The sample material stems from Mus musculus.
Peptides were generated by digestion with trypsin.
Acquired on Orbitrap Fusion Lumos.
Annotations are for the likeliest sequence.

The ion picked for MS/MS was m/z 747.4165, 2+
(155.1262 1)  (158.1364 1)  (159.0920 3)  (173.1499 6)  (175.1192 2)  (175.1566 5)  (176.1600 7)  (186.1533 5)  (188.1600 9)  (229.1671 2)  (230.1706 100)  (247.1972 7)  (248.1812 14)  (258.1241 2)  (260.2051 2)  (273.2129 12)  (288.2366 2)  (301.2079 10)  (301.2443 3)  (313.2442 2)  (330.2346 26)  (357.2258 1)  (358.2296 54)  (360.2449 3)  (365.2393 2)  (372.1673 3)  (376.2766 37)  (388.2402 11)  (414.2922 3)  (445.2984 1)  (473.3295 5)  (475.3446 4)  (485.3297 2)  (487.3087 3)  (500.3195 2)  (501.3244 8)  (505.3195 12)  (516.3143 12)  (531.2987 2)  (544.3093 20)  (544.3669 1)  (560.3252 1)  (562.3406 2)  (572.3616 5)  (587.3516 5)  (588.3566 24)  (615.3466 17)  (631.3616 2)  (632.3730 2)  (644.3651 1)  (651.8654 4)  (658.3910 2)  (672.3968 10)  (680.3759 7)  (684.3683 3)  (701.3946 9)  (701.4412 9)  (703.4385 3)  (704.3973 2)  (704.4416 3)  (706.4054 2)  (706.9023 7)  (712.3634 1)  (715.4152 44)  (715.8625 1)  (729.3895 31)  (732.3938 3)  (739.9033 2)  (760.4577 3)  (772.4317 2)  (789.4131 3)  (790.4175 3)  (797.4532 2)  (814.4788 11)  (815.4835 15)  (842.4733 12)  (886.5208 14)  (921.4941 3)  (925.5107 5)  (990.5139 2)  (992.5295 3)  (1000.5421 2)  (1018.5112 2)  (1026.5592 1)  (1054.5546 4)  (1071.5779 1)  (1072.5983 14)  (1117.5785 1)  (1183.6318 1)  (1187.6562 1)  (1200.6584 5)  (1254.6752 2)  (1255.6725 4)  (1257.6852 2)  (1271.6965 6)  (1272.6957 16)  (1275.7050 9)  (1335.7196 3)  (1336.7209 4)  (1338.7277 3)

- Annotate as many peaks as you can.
  376.2766 is y1 | 505.3195 is y2 | 358.2296 is b1 | 544.3093 is b2 | 615.3466 is b3 | 729.3895 is b4 | 842.4733 is b5 | 487.3087 is y2-H2O | 588.3566 is y3-CH4SO | 701.4412 is y4-CH4SO | 815.4835 is y5-CH4SO | 886.5208 is y6-CH4SO | 1072.5983 is y7-CH4SO | 712.3634 is b4-NH3 | 925.5107 is b6-CH4SO | 1054.5546 is b7-CH4SO | 330.2346 is a1 | 516.3143 is a2 | 587.3516 is a3 | 701.3946 is a4 | 814.4788 is a5 | 715.4152 is precursor-CH4SO++ | 372.1673 is int. WAN | 159.0920 is W immonium | 230.1706 is whole tag

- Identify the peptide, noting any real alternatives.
  (tmt)-QWANLM(ox)EK(tmt) (very high, 99%)

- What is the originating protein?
  Apolipoprotein E (Apoe, P08226), residues 285 to 292.

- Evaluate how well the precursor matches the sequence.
  +4.7 ppm, based on a calculated m/z of 747.4130.